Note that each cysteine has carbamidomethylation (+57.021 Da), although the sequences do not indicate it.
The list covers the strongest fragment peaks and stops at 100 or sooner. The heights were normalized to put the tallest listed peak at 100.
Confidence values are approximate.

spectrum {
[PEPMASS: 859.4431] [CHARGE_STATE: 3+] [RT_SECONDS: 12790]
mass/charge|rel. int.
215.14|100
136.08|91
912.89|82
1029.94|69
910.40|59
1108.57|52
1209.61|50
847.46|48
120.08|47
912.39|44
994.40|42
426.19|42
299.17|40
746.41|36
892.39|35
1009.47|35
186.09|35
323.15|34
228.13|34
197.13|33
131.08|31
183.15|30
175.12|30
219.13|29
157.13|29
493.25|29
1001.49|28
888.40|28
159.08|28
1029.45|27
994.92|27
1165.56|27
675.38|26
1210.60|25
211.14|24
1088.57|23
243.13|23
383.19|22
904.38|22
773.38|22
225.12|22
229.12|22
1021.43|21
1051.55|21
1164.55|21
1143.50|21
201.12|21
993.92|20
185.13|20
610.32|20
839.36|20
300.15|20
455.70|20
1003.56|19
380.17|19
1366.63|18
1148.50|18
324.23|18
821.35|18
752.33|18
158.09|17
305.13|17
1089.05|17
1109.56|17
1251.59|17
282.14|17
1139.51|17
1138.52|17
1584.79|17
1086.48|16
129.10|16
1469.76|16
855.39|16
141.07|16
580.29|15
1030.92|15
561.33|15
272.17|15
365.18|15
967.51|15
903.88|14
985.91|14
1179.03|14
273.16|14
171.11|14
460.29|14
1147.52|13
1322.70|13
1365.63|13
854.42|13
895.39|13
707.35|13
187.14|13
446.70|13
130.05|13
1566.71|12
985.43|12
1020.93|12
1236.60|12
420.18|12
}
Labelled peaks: 175.12 is y1 | 460.29 is y4 | 561.33 is y5 | 675.38 is y6 | 746.41 is y7 | 847.46 is y8 | 1051.55 is y10 | 1108.57 is y11 | 1209.61 is y12 | 1322.70 is y13 | 1469.76 is y14 | 1584.79 is y15 | 1088.57 is y20^2+ | 243.13 is b2 | 300.15 is b3 | 1109.56 is b21^2+ | 158.09 is y1-NH3 | 272.17 is y5-H2O^2+ | 225.12 is b2-H2O | 282.14 is b3-H2O | 383.19 is b4-H2O | 1236.60 is b11-H2O | 215.14 is a2 | 324.23 is internal PII | 707.35 is internal PIIMHD | 120.08 is imm(F)
Top hit: EIGTPIIMHDFLTGGFTANTTLAR, firm, 99%
Formula: C115H182N30O35S
Theoretical neutral mass: 2575.3105 Da
Explained intensity: 28%
Measured neutral mass: 2575.307 Da
Order not fixed by the main ion series: E1-I2, P5-H9, G15-F16, L22-A23

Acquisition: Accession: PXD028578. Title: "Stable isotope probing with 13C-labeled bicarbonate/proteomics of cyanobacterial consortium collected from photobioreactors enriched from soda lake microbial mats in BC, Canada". The sample is from Phormidium sp. OSCR. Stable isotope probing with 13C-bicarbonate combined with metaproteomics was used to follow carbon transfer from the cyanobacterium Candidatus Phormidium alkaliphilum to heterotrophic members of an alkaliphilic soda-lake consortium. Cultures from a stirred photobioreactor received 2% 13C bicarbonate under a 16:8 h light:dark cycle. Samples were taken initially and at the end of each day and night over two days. Cell pellets lysed in SDT buffer with bead beating and heating; FASP tryptic digestion; nanoLC on 50 cm PepMap C18 column, 260 min gradient, Q Exactive Plus Orbitrap; 13C/12C of peptides by Calis-p. Digestion: trypsin. The peptide ions were fragmented by HCD.